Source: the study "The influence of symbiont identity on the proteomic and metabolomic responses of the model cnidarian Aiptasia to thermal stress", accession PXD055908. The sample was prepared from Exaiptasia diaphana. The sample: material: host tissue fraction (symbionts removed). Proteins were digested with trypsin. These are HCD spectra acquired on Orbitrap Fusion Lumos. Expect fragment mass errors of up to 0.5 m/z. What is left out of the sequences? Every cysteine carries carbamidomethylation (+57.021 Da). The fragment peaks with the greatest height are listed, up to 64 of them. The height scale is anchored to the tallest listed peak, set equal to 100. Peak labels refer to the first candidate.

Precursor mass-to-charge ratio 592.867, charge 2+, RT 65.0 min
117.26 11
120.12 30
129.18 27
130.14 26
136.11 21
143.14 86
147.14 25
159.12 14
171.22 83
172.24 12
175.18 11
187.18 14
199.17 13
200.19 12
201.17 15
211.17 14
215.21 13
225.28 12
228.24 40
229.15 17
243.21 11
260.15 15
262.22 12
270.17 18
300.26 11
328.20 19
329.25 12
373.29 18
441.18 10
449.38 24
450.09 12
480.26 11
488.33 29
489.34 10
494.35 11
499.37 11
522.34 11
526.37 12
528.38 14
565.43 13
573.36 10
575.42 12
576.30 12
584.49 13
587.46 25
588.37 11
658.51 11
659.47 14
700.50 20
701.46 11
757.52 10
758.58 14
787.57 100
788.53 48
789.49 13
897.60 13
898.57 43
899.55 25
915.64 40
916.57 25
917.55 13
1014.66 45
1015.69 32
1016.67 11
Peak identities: y1-H2O (129.18), a2 (143.14), y1 (147.14), b2 (171.22), y2-NH3 (243.21), y2 (260.15), b3 (270.17), y3 (373.29), y4 (488.33), y4 isotope (489.34), y5 (587.46), y5 isotope (588.37), y6 (700.50), y6 isotope (701.46), y7 (787.57), y7 isotope (788.53), y8-H2O or a9 (897.60), y8-NH3 (898.57), y8-NH3 isotope (899.55), y8 (915.64), y8 isotope (916.57), y9 (1014.66), y9 isotope (1015.69)
Best match: AVVQSLVDLLK
Assignment confidence: confident, 99%
Share of listed intensity explained: 56%; Order not shown by the fragments: A1-V2